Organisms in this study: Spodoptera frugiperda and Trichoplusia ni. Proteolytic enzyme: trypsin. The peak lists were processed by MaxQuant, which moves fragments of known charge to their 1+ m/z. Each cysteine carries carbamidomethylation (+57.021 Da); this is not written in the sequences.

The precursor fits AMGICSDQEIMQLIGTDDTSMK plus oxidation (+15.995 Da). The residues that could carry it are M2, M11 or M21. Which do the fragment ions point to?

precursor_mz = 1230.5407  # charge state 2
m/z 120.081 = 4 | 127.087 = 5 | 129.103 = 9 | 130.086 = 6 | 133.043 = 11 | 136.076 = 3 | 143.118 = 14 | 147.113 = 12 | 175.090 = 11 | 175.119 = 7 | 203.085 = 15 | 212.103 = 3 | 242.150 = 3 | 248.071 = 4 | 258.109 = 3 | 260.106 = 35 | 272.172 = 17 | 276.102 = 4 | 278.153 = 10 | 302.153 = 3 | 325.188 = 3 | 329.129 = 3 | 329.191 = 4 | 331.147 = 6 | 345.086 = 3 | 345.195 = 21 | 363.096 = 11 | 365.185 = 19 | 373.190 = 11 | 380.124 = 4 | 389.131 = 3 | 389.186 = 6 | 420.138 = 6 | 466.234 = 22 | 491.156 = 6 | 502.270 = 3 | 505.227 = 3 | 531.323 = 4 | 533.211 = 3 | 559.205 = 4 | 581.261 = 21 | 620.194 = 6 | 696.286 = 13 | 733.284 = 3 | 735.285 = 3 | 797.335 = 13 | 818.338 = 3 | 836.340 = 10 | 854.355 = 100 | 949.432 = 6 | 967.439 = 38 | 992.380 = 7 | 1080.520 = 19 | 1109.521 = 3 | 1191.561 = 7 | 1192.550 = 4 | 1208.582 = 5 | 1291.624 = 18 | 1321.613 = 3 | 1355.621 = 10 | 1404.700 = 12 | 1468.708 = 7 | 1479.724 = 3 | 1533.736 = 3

What is seen for b2 at 203.085, b3 at 260.106 and b4 at 373.190 fits M11 and does not fit M2. ion(s): y4 at 466.234, y8 at 854.355 and y9 at 967.439 | fits: M11 | does not fit: M21. M11 is the site: AMGICSDQEIM(+15.99)QLIGTDDTSMK.

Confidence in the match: 99%
Labelled peaks:
- 147.113: y1
- 278.153: y2
- 365.185: y3
- 466.234: y4
- 581.261: y5
- 696.286: y6
- 797.335: y7
- 854.355: y8
- 967.439: y9
- 1080.520: y10
- 1208.582: y11
- 1355.621: y12
- 1468.708: y13
- 203.085: b2
- 260.106: b3
- 373.190: b4
- 735.285: b7
- 992.380: b9
- 129.103: y1-18
- 130.086: y1-17
- 836.340: y8-18
- 949.432: y9-18
- 1191.561: y11-17
- 1291.624: y12-64
- 1404.700: y13-64
- 175.090: a2
- 345.195: a4
- 242.150: internal QL
- 248.071: internal CS
- 258.109: internal QE
- 276.102: internal M(+15.99)Q
- 302.153: internal MGI
- 345.086: internal CSD-18
- 363.096: internal CSD
- 389.131: internal GTDD
- 389.186: internal IM(+15.99)Q
- 491.156: internal CSDQ
- 502.270: internal IM(+15.99)QL
- 133.043: imm C(cam)